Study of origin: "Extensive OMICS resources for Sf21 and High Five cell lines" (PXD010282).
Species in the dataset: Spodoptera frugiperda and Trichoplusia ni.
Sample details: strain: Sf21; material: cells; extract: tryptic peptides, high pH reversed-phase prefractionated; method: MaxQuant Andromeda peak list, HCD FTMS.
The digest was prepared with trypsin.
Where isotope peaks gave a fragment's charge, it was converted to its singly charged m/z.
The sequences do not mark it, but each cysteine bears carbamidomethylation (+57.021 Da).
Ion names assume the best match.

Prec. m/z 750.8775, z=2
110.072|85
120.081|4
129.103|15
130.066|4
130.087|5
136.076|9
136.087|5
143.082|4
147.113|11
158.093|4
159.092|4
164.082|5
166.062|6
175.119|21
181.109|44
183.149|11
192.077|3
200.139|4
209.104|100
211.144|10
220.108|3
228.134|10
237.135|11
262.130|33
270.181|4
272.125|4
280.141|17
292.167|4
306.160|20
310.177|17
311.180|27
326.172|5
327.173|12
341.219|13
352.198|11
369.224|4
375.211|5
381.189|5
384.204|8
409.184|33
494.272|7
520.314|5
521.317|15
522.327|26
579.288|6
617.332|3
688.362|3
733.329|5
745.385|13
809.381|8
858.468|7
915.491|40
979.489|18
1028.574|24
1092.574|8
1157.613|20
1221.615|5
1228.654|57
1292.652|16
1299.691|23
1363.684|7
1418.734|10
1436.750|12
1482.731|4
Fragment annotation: y1 = 175.119; y7 = 809.381; y9 = 979.489; y10 = 1092.574; y11 = 1221.615; y12 = 1292.652; y13 = 1363.684; b2 = 209.104; b3 = 280.141; b4 = 409.184; b6 = 579.288; y1-NH3 = 158.093; y6-CH4SO = 688.362; y7-CH4SO = 745.385; y8-CH4SO = 858.468; y9-CH4SO = 915.491; y10-CH4SO = 1028.574; y11-CH4SO = 1157.613; y12-CH4SO = 1228.654; y13-CH4SO = 1299.691; b3-H2O = 262.130; a2 = 181.109; a4 = 381.189; internal-AA = 143.082; internal-GLG = 228.134; internal-AAE = 272.125; internal-IGLG = 341.219; imm. H = 110.072
Suggested sequence: HAAEIGLGTSLM[Oxidation]ER, 0.99
PTMs: oxidation on M12 | Molecular formula: C62H105N19O22S | Calculated monoisotopic mass: 1499.7402 Da | Error: +0.1 ppm